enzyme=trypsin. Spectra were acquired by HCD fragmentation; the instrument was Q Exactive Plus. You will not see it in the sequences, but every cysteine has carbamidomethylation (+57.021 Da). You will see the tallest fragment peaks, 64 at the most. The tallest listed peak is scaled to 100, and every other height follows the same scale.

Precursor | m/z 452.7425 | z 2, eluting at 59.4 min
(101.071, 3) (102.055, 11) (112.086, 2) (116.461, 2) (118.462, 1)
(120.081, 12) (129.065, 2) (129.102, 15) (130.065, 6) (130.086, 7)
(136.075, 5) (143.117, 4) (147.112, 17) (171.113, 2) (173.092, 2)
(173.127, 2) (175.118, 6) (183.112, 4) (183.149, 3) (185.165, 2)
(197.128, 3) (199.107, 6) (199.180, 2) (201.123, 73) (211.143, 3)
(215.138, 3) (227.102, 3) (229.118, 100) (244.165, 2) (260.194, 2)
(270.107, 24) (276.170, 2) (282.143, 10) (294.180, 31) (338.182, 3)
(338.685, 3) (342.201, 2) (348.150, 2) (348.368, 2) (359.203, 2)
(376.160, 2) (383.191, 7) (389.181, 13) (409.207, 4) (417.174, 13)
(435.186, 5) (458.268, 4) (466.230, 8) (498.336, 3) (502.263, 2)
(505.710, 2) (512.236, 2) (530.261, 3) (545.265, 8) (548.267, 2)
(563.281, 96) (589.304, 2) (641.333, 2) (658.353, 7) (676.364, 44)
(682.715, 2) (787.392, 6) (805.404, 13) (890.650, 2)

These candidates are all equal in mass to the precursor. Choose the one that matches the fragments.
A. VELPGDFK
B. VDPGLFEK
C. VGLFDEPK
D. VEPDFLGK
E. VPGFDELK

Answer: A
b and y ions with a match: 11 for A, 2 for B, 3 for C, 5 for D and 4 for E.

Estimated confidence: near certain
Peak assignments: b2 = 229.12, y5 = 563.28, a2 = 201.12, y6 = 676.36, y2 = 294.18, int. PGD = 270.11, y1 = 147.11, y1-H2O = 129.10, y7 = 805.40, int. PGDF = 417.17, imm F = 120.08, imm E = 102.06, y5++ = 282.14, y5-H2O = 545.27, y4 = 466.23, y6-H2O = 658.35, y1-NH3 = 130.09, int. LPGD = 383.19, y7-H2O = 787.39, y3 = 409.21, y6++ = 338.69, int. LP-CO = 183.15, int. LP = 211.14, b3 = 342.20, y2-H2O = 276.17